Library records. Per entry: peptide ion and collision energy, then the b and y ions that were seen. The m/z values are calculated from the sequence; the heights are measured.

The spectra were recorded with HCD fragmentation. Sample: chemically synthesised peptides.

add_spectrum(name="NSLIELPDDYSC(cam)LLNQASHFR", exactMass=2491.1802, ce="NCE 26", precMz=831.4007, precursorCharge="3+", mz=[1495.711,1332.648,1146.060,1089.518,1085.585,1032.976,972.501,968.455,911.912,859.417,805.873,748.359,745.374,670.377,617.315,557.293,546.278,459.246,428.250,322.187,315.166,202.082,175.119], intensity=[20,50,40,390,40,430,70,270,999,80,50,40,40,30,50,70,50,40,100,30,470,130,40], label=["y12","y11","y19++","y18++","y9","y17++","y8","y16++","y15++","y7","y13++","y12++","y6","b6","y5","b5","y4","y3","b4","y2","b3","b2","y1"])

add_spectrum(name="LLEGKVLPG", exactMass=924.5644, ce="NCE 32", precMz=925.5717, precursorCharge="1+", mz=[850.540,753.487,699.404,640.403,570.361,541.334,513.340,413.239,385.245,356.218,227.175,173.092], intensity=[20,919,20,999,30,370,20,110,20,160,250,30], label=["b8","b7","y7","b6","y6","b5","y5","b4","y4","b3","b2","y2"])

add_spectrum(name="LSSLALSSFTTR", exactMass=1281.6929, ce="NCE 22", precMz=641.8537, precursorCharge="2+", mz=[1169.616,1082.584,995.552,906.493,882.468,811.431,759.425,698.347,672.393,611.315,585.361,541.796,524.283,498.280,472.277,441.738,401.239,377.214,288.155,276.167,201.123,175.119], intensity=[60,180,100,10,669,829,20,999,60,360,200,120,150,20,350,20,100,80,100,50,180,20], label=["y11","y10","y9","b9","y8","y7","b8","y6","b7","y5","b6","y10++","y4","y9++","b5","y8++","b4","y3","b3","y2","b2","y1"])

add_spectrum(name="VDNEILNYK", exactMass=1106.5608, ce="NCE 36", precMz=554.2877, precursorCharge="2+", mz=[1008.500,893.473,779.430,650.387,537.303,458.188,424.219,329.146,310.176,215.103,147.113], intensity=[500,350,190,559,999,130,879,150,599,519,230], label=["y8","y7","y6","y5","y4","b4","y3","b3","y2","b2","y1"])

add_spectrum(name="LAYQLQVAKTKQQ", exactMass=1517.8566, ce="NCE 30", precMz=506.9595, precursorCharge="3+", mz=[1043.621,930.537,802.478,703.410,667.875,632.373,586.343,522.314,504.278,476.250,403.230,401.743,275.135,185.128,147.076], intensity=[180,130,180,899,999,130,400,430,120,70,50,90,100,509,579], label=["y9","y8","y7","y6","y11++","y5","y10++","y9++","y4","b4","y3","y7++","y2","b2","y1"])

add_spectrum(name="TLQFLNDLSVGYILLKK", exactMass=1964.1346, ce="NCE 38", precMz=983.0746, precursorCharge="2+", mz=[1622.952,1475.883,1362.799,1248.756,1133.729,1020.645,933.613,834.545,832.420,777.523,614.460,501.376,490.266,388.292,343.198,275.208,215.139,147.113], intensity=[90,140,250,130,190,360,180,410,30,80,280,490,260,310,999,500,769,150], label=["y14","y13","y12","y11","y10","y9","y8","y7","b7","y6","y5","y4","b4","y3","b3","y2","b2","y1"])

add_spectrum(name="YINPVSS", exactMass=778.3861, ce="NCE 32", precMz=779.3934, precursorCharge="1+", mz=[674.351,587.319,503.246,488.250,391.198,389.203,292.150,277.155,193.082], intensity=[10,60,210,190,579,999,70,470,90], label=["b6","b5","y5","b4","b3","y4","y3","b2","y2"])

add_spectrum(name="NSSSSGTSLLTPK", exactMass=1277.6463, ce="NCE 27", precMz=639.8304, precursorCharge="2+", mz=[1164.611,1077.579,1035.495,990.547,934.448,903.515,821.364,816.483,759.461,658.413,621.247,582.809,571.381,539.293,520.200,495.777,463.178,458.297,376.146,345.213,289.114,244.166,202.082,147.113], intensity=[40,779,40,739,30,539,20,470,140,180,10,30,60,20,10,30,20,90,30,480,120,649,999,50], label=["y12","y11","b11","y10","b10","y9","b9","y8","y7","y6","b7","y12++","y5","y11++","b6","y10++","b5","y4","b4","y3","b3","y2","b2","y1"])

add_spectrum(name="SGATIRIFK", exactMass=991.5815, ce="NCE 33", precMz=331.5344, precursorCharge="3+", mz=[848.535,777.498,676.450,586.331,563.366,453.282,424.771,407.265,389.253,338.729,294.181,293.669,282.187,216.098,147.113,145.061], intensity=[10,999,789,30,529,50,140,100,340,80,350,10,10,30,629,529], label=["y7","y6","y5","b6","y4","y8++","y7++","y3","y6++","y5++","y2","b6++","y4++","b3","y1","b2"])

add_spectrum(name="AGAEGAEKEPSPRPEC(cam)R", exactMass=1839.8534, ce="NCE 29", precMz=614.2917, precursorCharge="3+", mz=[885.415,856.905,843.384,833.878,821.386,756.865,753.863,728.354,714.342,692.836,640.815,628.314,586.247,564.267,561.245,499.745,457.204,451.219,407.703,386.167,335.150,329.146,200.103,175.119,129.066], intensity=[40,70,260,20,240,799,90,200,20,300,20,290,40,110,30,999,40,10,30,10,110,70,150,20,70], label=["y16++","y15++","b9","b16++","y14++","y13++","b15++","y12++","b8","y11++","b13++","y10++","b7","y9++","y4","y8++","b6","y7++","y6++","b5","y2","b4","b3","y1","b2"])

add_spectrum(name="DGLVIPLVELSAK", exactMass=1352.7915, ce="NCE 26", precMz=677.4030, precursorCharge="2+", mz=[1068.666,969.598,856.514,759.461,646.377,547.309,498.292,485.303,428.761,418.266,385.208,286.140], intensity=[130,360,999,10,10,20,210,20,40,10,450,270], label=["y10","y9","y8","y7","y6","y5","b5","y9++","y8++","y4","b4","b3"])

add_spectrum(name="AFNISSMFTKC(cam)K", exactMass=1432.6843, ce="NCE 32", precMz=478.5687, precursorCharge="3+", mz=[1101.543,988.459,901.427,814.395,683.354,608.297,551.275,536.286,494.733,451.217,435.238,407.701,333.156,307.143,219.113,147.113], intensity=[50,999,370,210,440,210,120,380,390,180,170,50,150,839,440,280], label=["y9","y8","y7","y6","y5","y10++","y9++","y4","y8++","y7++","y3","y6++","b3","y2","b2","y1"])

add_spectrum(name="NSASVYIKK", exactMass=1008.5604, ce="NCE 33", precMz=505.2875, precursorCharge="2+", mz=[895.525,808.493,737.456,650.424,551.355,448.266,404.750,388.292,369.231,360.151,275.208,273.119,202.082,147.113], intensity=[330,809,999,280,509,270,90,250,110,70,549,240,669,410], label=["y8","y7","y6","y5","y4","y8++","y7++","y3","y6++","b4","y2","b3","b2","y1"])

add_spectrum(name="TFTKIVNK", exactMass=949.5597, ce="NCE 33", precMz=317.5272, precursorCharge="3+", mz=[702.451,601.403,473.308,360.224,351.729,301.205,261.156,249.123,147.113], intensity=[80,140,450,450,60,90,829,100,999], label=["y6","y5","y4","y3","y6++","y5++","y2","b2","y1"])